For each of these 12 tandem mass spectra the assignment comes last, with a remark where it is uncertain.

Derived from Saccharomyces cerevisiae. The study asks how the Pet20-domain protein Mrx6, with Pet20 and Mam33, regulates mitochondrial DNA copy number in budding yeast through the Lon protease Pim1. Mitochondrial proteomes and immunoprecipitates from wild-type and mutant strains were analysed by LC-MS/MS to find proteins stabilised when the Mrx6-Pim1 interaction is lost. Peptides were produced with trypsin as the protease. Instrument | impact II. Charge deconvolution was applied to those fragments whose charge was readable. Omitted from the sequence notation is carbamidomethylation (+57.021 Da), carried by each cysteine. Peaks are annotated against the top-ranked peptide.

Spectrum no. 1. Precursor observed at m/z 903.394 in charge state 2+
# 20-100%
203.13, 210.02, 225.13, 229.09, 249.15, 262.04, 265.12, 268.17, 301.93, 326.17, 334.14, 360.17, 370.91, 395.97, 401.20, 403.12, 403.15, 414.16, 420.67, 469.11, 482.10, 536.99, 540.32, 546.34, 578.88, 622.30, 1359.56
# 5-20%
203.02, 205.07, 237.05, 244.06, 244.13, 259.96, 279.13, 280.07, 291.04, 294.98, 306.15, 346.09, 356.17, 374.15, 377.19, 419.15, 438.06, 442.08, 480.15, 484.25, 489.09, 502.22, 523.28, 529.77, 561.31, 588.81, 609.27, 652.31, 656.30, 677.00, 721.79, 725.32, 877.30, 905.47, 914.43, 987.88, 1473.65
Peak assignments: a3 306.15; b3 334.14; y5 652.31; y12 1359.56
Candidate peptides:
* FGEISSASNCTDFQSR, probability 0.60
* none of these, probability 0.40

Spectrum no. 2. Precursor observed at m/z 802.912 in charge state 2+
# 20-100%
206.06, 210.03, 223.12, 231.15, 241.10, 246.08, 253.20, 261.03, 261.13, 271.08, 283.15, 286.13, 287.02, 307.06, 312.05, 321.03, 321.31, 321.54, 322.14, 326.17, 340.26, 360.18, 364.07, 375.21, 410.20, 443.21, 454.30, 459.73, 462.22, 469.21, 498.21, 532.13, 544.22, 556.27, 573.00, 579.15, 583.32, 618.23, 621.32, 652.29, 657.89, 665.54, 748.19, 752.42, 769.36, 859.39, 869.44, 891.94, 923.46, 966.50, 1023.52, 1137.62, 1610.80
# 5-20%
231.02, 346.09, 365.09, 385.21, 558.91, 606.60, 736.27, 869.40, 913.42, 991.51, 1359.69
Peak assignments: b3 322.14; b4 469.21; y6 752.42; y8 966.50; y9 1023.52
Candidate peptides:
* SAYFLGVDFIVMSR, probability 0.90
Mods: none; Calculated mass: 1603.8069 Da; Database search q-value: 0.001

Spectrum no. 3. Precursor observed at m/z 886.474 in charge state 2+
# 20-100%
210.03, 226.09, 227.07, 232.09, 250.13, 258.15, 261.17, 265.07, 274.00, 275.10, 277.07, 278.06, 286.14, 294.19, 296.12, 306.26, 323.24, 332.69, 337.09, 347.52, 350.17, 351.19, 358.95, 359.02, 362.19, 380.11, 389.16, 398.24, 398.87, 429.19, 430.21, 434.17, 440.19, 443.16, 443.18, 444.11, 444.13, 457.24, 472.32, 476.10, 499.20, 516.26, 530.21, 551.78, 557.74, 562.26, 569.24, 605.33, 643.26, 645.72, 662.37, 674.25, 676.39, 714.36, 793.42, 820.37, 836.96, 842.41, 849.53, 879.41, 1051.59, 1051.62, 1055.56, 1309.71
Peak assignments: b3 350.17; y4 472.32; y7 849.53; y9 1051.59; y12 1309.71
Candidate peptides:
* VYSLGNSAMTYLLALR, probability 0.90
Mods: none; Calculated mass: 1770.9338 Da; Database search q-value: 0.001

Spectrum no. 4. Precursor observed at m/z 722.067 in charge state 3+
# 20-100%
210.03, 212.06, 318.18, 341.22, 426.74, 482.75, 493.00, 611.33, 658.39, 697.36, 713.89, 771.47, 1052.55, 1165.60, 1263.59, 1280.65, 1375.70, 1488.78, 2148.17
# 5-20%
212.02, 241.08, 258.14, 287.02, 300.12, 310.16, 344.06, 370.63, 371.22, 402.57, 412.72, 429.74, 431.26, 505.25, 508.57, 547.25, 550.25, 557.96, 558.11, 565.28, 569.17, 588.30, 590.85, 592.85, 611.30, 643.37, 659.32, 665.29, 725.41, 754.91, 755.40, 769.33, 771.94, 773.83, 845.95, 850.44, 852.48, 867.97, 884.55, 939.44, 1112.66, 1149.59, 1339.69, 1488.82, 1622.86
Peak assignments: y3 318.18; internal-NLL 341.22; b8(2+) 426.74; y4 431.26; b9-17(2+) 482.75; b6 611.33; y6 658.39; b13(2+) 697.36; y7 771.47; b8 852.48; y8 884.55; b10 1052.55; y10 1112.66; b12-17 1263.59; b12 1280.65; b13-18 1375.70; b14-18 1488.78
Candidate peptides:
* RPSVGNIQEANNLLNIIKGN, probability 0.90
Mods: none; Calculated mass: 2163.1760 Da; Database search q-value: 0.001

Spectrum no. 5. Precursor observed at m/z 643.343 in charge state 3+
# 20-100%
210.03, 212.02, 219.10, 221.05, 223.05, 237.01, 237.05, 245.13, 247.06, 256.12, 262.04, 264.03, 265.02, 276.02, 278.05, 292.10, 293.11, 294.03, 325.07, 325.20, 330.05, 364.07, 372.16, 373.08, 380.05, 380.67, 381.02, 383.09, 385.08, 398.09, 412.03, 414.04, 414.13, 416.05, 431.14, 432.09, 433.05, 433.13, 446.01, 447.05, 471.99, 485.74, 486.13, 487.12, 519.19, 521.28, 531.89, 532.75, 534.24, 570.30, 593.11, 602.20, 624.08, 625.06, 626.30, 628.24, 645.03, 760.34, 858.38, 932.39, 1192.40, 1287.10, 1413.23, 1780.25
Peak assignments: b6-17(2+) 372.16; b6(2+) 380.67; b8(2+) 485.74; b6 760.34
Candidate peptides:
* KCQTQNPLILIDEIDK, probability 0.60
* none of these, probability 0.40

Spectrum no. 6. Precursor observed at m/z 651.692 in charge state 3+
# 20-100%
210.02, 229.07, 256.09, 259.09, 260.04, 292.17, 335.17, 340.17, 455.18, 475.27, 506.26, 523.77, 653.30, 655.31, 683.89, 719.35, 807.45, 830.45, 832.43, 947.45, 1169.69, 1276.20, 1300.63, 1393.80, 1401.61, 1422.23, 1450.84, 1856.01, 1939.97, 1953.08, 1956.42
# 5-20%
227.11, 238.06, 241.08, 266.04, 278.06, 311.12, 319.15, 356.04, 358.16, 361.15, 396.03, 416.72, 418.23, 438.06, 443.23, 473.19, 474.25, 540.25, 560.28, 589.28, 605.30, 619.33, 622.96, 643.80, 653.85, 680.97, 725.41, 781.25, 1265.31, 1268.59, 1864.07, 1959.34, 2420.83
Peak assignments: b5 560.28; y14(2+) 807.45; y7 830.45; y12 1393.80; y13 1450.84; y16 1856.01; parent 1953.08
Candidate peptides:
* PEIYGPQPLKPLNTVMR, probability 0.90
Mods: none; Calculated mass: 1952.0554 Da; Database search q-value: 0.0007

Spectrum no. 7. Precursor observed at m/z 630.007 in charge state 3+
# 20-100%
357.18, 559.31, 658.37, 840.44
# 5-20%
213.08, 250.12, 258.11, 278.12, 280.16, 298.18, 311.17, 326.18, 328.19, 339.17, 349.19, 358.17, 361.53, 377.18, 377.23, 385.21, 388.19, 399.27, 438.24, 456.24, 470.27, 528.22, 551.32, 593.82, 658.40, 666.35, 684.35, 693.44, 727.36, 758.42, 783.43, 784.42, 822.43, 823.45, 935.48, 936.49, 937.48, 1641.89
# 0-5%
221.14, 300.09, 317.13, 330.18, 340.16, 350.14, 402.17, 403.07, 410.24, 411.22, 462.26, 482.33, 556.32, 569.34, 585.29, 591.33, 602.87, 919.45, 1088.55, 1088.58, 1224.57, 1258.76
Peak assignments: b3 258.11; y5(2+) 280.16; b4-18 339.17; b4 357.18; internal-NYV 377.18; y7(2+) 411.22; b5-18 438.24; b5 456.24; y4 462.26; b6-18 551.32; y5 559.31; y11-18(2+) 593.82; y6 658.37; b7-18 666.35; b7 684.35; b8 783.43; b9-18 822.43; b9 840.44; y8 935.48; y10-17 1088.58
Candidate peptides:
* EGAVVIDVGINYVPDISK, probability 0.99
Mods: none; Calculated mass: 1886.9989 Da; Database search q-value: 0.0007

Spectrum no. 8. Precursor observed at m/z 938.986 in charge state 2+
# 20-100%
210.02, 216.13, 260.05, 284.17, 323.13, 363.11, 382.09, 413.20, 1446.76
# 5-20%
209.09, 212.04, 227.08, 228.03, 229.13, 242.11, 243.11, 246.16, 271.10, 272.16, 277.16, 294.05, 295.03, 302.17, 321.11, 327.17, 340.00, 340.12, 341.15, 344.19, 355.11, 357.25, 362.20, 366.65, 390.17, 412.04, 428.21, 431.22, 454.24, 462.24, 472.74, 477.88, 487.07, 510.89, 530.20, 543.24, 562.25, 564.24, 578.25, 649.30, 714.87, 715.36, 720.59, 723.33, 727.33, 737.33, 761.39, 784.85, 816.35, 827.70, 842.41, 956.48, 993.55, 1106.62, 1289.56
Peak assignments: y2-18 216.13; b3-18 284.17; b3 302.17; y3 362.20; b4-18 413.20; b4 431.22; y12-18(2+) 714.87; y12-17(2+) 715.36; y8 993.55; y9 1106.62; y12 1446.76
Candidate peptides:
* SLTEPNELYNQIIQSK, probability 0.90
Mods: none; Calculated mass: 1875.9578 Da; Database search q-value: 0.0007

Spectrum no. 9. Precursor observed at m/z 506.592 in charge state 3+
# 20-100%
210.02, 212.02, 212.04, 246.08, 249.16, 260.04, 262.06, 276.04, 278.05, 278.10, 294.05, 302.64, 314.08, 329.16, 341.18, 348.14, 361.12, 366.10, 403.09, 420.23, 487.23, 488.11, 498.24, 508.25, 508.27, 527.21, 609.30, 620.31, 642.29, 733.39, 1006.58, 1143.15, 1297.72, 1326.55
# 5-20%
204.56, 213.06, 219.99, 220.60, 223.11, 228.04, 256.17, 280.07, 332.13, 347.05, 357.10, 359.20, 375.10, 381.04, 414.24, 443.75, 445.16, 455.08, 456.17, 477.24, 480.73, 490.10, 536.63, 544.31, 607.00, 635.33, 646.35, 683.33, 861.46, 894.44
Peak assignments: y3 420.23; y5 620.31; y6 733.39; y7 861.46
Candidate peptides:
* VIDNSGAQLAECIK, probability 0.90
Mods: only the fixed ones; Calculated mass: 1516.7555 Da; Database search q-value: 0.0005

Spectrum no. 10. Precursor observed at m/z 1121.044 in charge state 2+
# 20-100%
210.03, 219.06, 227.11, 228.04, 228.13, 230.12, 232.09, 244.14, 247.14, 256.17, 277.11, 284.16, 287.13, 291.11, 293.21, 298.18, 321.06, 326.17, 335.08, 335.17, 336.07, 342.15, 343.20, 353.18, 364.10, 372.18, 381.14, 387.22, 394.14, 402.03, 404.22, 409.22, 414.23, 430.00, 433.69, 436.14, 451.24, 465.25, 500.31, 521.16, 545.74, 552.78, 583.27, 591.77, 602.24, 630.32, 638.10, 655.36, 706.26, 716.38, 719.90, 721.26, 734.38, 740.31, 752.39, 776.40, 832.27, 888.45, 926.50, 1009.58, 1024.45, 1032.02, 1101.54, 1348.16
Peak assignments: b3-18 298.18; b4 387.22; b5 500.31; y7 740.31; y10-17 1024.45; b10 1101.54
Candidate peptides:
* LTTALEDIDEVTSLYTNASNA, probability 0.60
* none of these, probability 0.40

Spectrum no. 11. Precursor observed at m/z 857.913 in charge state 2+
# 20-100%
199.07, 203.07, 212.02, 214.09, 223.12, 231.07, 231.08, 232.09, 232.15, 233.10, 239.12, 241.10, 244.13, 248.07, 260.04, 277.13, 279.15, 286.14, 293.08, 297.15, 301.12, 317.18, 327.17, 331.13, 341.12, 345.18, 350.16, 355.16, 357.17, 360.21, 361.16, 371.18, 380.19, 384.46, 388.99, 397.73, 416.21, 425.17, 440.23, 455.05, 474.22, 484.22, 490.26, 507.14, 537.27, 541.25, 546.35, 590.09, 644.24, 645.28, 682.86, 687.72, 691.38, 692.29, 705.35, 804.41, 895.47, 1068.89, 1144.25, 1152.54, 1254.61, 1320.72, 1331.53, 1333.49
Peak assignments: b3 232.09; a4 317.18; b4-18 327.17; b4 345.18; b5 416.21; y4 490.26; y7 804.41; y11 1152.54
Candidate peptides:
* SSGLAFSSSSNSLQQSK, probability 0.90
Mods: none; Calculated mass: 1713.8170 Da; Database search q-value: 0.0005

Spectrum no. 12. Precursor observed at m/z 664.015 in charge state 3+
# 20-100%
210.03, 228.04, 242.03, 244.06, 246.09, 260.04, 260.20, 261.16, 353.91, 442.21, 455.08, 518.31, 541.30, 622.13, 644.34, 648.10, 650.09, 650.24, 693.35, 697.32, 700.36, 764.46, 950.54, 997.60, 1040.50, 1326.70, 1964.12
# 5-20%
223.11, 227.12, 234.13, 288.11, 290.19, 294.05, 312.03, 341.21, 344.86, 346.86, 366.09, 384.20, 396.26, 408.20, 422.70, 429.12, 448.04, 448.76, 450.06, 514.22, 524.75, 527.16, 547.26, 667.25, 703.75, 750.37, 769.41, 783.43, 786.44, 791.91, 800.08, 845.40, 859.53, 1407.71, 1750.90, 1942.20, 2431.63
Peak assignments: y7(2+) 422.70; y6 697.32; b8 764.46; y14(2+) 783.43; b10 950.54; y9 1040.50; y16 1750.90
Candidate peptides:
* APAQGLLLEGPVFDGYNTK, probability 0.90
Mods: none; Calculated mass: 1989.0207 Da; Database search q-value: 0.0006